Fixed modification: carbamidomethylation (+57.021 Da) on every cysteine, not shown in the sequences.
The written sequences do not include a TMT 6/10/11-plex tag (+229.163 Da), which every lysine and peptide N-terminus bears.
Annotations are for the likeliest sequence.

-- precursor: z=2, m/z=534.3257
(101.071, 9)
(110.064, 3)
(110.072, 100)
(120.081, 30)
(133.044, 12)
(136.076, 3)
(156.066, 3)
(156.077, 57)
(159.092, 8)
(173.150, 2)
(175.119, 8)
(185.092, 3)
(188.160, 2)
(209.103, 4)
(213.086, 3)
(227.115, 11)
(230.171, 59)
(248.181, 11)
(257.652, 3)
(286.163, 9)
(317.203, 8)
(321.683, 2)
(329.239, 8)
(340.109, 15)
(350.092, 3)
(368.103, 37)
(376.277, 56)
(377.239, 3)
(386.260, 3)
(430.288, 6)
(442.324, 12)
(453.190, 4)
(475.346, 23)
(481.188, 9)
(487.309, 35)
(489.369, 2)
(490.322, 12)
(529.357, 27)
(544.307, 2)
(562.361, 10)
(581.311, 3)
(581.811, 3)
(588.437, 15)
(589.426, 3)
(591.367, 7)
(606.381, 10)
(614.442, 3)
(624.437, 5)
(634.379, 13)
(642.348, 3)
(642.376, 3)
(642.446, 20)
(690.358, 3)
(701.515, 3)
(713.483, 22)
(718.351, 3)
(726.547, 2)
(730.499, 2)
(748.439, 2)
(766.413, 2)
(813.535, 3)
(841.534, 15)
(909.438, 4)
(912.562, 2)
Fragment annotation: y1 156.077; y2 227.115; b1 329.239; b2 442.324; b3 529.357; b4 642.446; b5 713.483; b6 841.534; b7 912.562; y2-H2O 209.103; b4-H2O 624.437; a4 614.442; imm(Q) 101.071; imm(H) 110.072; whole tag 230.171
Potential peptides:
1. VLSIAQAH (0.99)
Mods: only the fixed ones
Elemental formula: C45[13C]4H83N12[15N]O13
Mass error: +2.9 ppm
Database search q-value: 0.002
Protein match: Monocyte differentiation antigen CD14 (CD14, P08571)
Location: 174-181
Measured neutral mass: 1066.637 Da

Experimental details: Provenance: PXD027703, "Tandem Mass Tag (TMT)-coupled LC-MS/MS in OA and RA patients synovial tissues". Species of origin: Homo sapiens. The sample: run type: fraction series; material: synovial tissue; mixed groups: rheumatoid arthritis pools and osteoarthritis pools; extract: high pH reversed-phase peptide fraction. Digestion was done with trypsin. The spectra come from Q Exactive, and fragmentation was by HCD.